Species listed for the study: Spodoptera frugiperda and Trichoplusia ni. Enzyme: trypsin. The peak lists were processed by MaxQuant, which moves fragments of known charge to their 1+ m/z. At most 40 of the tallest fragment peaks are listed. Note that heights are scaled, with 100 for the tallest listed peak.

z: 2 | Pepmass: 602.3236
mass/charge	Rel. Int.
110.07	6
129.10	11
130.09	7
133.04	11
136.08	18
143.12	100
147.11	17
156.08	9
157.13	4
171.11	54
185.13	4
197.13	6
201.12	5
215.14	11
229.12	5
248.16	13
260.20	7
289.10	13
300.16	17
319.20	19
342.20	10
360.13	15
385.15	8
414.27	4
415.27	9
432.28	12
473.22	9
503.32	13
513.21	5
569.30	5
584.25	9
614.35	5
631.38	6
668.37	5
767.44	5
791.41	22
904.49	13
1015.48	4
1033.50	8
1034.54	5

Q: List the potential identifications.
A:
  AVELC(+57.02)QALATK	almost certain, 99%

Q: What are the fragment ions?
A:
147.11  y1
248.16  y2
319.20  y3
432.28  y4
503.32  y5
631.38  y6
791.41  y7
904.49  y8
171.11  b2
300.16  b3
129.10  y1-H2O
130.09  y1-NH3
414.27  y4-H2O
614.35  y6-NH3
143.12  a2
157.13  internal AL-CO
185.13  internal AL
201.12  internal VE-CO
229.12  internal VE
289.10  internal C(+57.02)Q
342.20  internal VEL
360.13  internal C(+57.02)QA
473.22  internal LC(+57.02)QA
133.04  imm. C(cam)

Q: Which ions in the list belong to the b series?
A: b2 and b3.

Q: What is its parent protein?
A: Protein farnesyltransferase/geranylgeranyltransferase type-1 subunit alpha (SFRICE_002686, A0A2H1VFD7, Spodoptera frugiperda), residues 287 to 297 (shared; other genes: 1).